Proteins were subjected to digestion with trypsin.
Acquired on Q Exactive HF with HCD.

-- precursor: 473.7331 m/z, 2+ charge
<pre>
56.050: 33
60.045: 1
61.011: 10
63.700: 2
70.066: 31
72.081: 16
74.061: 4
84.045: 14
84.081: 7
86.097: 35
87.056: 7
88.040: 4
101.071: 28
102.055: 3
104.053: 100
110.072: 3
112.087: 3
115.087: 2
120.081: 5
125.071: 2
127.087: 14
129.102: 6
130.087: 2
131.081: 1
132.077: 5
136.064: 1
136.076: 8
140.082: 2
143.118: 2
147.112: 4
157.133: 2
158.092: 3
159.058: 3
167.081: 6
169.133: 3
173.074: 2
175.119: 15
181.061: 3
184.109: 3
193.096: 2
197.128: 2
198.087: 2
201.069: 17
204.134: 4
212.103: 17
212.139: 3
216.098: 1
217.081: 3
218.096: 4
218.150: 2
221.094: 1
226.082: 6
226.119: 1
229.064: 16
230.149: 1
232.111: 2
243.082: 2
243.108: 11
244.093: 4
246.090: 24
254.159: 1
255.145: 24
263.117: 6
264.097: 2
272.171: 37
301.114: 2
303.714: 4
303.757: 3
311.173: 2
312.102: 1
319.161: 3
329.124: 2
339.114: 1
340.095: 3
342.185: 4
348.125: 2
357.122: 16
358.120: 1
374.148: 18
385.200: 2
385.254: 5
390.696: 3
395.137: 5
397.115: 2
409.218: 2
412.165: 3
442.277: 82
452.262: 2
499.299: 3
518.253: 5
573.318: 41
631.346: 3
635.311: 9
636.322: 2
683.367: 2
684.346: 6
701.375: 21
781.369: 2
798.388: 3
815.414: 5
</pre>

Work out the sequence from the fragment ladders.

Neutral precursor mass: 945.452 Da, from m/z 473.7331 at charge 2+.

y-ion series, C-terminus onward, starting at 19.018 (water plus a proton):
y1 175.119: +156.101 = R
y2 272.171: +97.052 = P
y3 385.254: +113.083 = L/I
y4 442.277: +57.023 = G
y5 573.318: +131.041 = M
y6 701.375: +128.057 = Q
y7 815.414: +114.039 = N
The last y ion falls 131.04 short of MH+, which corresponds to M

Reading the b ions from the N-terminus, with a proton (1.007) as the start:
b2 246.090: +245.083 = tentatively M + N, order unknown
b3 374.148: +128.058 = Q

The peptide in the match is MNQMGLPR, at 945.452 Da by calculation. These steps cannot tell L from I.

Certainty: near certain
What each peak is: 70.066 [imm P], 84.045 [imm Q-NH3], 86.097 [imm L/I], 87.056 [imm N], 101.071 [imm Q], 104.053 [imm M], 112.087 [imm R-NH3], 158.092 [y_1-NH3], 175.119 [y_1], 218.096 [a_2], 229.064 [b_2-NH3], 243.108 [int(NQ)], 246.090 [b_2], 254.159 [y_2-H2O], 255.145 [y_2-NH3], 272.171 [y_2], 357.122 [b_3-NH3], 374.148 [b_3], 385.254 [y_3], 442.277 [y_4], 573.318 [y_5], 684.346 [y_6-NH3], 701.375 [y_6], 798.388 [y_7-NH3], 815.414 [y_7]